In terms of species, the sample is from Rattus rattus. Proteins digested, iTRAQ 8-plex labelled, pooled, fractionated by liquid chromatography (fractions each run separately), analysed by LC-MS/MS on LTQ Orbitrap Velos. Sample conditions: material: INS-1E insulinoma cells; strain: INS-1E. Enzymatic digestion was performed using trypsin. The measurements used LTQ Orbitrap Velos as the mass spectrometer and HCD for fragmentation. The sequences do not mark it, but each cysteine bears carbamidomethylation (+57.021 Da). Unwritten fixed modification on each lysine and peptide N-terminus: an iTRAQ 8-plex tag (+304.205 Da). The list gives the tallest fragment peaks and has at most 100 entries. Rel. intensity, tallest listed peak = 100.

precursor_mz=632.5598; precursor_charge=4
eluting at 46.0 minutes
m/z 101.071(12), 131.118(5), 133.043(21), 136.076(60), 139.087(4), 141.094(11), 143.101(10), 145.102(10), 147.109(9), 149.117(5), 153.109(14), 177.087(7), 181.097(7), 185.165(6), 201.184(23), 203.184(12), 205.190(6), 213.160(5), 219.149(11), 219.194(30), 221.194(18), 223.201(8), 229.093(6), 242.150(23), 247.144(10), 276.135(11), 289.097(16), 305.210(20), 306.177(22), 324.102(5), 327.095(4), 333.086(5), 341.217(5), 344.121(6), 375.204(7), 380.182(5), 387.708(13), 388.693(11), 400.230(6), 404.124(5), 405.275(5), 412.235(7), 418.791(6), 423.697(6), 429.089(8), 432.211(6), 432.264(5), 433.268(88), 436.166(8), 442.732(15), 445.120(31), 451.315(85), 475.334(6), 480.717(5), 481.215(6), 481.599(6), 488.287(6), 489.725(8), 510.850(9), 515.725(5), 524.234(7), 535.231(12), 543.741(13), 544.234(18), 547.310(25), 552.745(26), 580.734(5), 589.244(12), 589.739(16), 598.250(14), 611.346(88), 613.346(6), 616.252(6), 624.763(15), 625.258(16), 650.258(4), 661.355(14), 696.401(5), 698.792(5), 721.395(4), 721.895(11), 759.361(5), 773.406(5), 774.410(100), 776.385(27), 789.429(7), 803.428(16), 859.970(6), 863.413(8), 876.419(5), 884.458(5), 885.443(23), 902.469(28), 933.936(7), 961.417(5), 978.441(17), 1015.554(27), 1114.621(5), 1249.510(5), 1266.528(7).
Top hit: QNNDSDCGAFVLQYCK (confidence 0.99)
Elemental formula: C93[13C]14H167N29[15N]2O35S2; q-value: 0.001; From protein: SUMO specific peptidase 3 (Senp3, A0A8I6AGU4); Position in protein: 520-535; Precursor neutral mass: 2526.210 Da; Order not shown by the fragments: C7-A9
Peak annotations:
| m/z | ion |
|---|---|
| 101.071 | imm Q |
| 133.043 | imm C(cam) |
| 136.076 | imm Y |
| 185.165 | internal-VL-CO |
| 213.160 | internal-VL |
| 219.149 | internal-FV-CO |
| 229.093 | internal-NN |
| 242.150 | internal-LQ |
| 247.144 | internal-FV |
| 276.135 | internal-GAF |
| 289.097 | internal-CGA |
| 305.210 | cleaved tag |
| 306.177 | y(2)²⁺ |
| 324.102 | internal-YC |
| 333.086 | internal-DCG |
| 341.217 | internal-VLQ |
| 344.121 | internal-NND |
| 375.204 | internal-GAFV |
| 387.708 | y(3)²⁺ |
| 404.124 | internal-DCGA |
| 405.275 | a(1) |
| 433.268 | b(1) |
| 436.166 | internal-CGAF |
| 451.315 | y(1) |
| 488.287 | internal-FVLQ |
| 547.310 | b(2) |
| 611.346 | y(2) |
| 661.355 | b(3) |
| 759.361 | b(4)-NH3 |
| 774.410 | y(3) |
| 776.385 | b(4) |
| 863.413 | b(5) |
| 876.419 | y(12)²⁺ |
| 884.458 | y(4)-H2O |
| 885.443 | y(4)-NH3 |
| 902.469 | y(4) |
| 933.936 | y(13)²⁺ |
| 961.417 | b(6)-NH3 |
| 978.441 | b(6) |
| 1015.554 | y(5) |
| 1114.621 | y(6) |
| 1249.510 | b(9)-NH3 |
| 1266.528 | b(9) |